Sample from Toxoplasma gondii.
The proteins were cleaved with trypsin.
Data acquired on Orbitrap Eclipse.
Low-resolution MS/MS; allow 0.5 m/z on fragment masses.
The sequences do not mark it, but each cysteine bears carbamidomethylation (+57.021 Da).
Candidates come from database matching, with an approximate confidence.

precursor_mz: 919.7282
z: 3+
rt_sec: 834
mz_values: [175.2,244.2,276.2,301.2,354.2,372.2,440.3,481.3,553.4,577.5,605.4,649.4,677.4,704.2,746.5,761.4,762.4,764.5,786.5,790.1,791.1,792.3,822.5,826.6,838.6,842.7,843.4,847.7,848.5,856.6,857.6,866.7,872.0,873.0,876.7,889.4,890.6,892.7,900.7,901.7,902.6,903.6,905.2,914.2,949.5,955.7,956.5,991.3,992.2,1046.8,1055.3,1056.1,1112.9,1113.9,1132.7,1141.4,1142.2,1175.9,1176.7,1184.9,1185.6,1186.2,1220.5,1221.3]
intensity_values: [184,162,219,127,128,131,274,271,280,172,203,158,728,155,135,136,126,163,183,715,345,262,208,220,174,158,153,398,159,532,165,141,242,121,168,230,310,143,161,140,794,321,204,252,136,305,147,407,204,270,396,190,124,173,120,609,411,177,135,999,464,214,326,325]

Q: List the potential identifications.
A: GSSSASGDQATDDSRKEEGATDEAETR
Match confidence: 0.99

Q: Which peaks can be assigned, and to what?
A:
* 175.2 = y1
* 276.2 = y2
* 301.2 = b4-H2O
* 372.2 = b5-H2O
* 605.4 = y5
* 649.4 = b8
* 746.5 = y13²⁺
* 790.1 = y14²⁺ or y22³⁺
* 847.7 = y15²⁺
* 872.0 = y25³⁺
* 905.2 = y16²⁺ or b18²⁺
* 949.5 = y9 or b11
* 955.7 = y17²⁺
* 991.3 = y18²⁺
* 1055.3 = y19²⁺
* 1112.9 = y20²⁺
* 1141.4 = b23²⁺ or y21²⁺
* 1184.9 = y22²⁺
* 1220.5 = y23²⁺